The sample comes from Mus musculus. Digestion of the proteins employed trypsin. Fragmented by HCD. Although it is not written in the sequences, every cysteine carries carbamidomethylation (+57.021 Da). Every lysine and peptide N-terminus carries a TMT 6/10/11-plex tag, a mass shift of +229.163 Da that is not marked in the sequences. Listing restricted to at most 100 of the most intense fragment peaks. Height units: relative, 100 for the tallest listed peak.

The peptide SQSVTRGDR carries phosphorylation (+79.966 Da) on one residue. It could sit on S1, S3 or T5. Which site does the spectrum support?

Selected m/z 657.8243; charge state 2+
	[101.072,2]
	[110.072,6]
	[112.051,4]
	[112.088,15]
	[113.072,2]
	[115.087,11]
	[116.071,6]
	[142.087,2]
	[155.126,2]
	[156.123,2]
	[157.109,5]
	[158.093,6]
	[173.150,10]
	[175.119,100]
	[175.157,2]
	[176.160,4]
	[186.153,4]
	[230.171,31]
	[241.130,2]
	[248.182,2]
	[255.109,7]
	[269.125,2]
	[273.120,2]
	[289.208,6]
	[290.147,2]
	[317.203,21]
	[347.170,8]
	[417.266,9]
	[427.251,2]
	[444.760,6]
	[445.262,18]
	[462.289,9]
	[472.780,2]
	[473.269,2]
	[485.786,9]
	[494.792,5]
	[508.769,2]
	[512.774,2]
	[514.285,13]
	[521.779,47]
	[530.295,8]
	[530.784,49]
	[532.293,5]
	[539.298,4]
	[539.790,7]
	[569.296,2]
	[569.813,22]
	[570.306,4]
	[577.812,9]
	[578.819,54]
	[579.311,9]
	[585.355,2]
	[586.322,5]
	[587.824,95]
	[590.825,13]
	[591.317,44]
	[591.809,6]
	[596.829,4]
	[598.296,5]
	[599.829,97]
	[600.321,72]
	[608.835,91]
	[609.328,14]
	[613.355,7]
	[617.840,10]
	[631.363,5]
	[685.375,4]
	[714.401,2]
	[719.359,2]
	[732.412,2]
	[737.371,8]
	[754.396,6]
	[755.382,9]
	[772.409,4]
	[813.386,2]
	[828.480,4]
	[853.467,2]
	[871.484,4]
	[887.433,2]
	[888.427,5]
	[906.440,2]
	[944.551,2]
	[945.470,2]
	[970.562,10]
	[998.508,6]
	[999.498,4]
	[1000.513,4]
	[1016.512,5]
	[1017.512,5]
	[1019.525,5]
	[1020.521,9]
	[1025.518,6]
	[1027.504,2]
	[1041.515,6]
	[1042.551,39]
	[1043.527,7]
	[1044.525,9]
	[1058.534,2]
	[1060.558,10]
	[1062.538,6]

Localized to T5: SQSVT[+79.9663]RGDR. Putting the modification on T5 matches b3 at 532.293 and b4 at 631.363; putting it on S3 does not. Fits T5, not S1: b1 at 317.203, b2 at 445.262 and b4 at 631.363.

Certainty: very high
Annotated peaks:
  101.072 imm(Q)
  112.088 imm(R-NH3)
  157.109 y1-H2O
  158.093 y1-NH3
  175.119 y1
  230.171 tag ion
  273.120 y2-NH3
  289.208 a1
  290.147 y2
  317.203 b1
  347.170 y3
  417.266 a2
  427.251 b2-H2O
  445.262 b2
  514.285 b3-H2O
  521.779 b8-H3PO4 2+
  532.293 b3
  608.835 prec-H3PO4 2+
  613.355 b4-H2O
  631.363 b4
  685.375 y6-H3PO4
  714.401 b5-H3PO4
  772.409 y7-H3PO4
  1042.551 b8-H3PO4